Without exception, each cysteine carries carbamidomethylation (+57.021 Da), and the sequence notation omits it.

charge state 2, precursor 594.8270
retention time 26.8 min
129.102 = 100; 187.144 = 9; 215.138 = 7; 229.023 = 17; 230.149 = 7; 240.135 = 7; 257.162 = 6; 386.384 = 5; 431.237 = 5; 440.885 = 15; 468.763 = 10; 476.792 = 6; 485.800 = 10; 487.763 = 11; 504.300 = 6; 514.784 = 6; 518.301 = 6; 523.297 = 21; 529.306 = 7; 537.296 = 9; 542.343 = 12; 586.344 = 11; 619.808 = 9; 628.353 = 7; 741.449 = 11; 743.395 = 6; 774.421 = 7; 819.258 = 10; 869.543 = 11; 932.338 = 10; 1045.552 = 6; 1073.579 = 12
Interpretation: KTTISDKEAVP, probability 80%
Observed mass: 1187.639 Da
Ion assignments: 215.138 y2; 230.149 b2; 487.763 b9^2+; 537.296 b10^2+; 774.421 b7; 1073.579 b10

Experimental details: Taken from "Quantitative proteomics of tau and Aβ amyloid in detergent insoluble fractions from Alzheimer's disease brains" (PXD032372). Biological source: Homo sapiens. Conditions of this sample: material: frontal cortex; clinical group: Alzheimer's disease. The peptides result from digestion with Lys-N. The fragmentation method was HCD, and the measurements were made on Orbitrap Eclipse.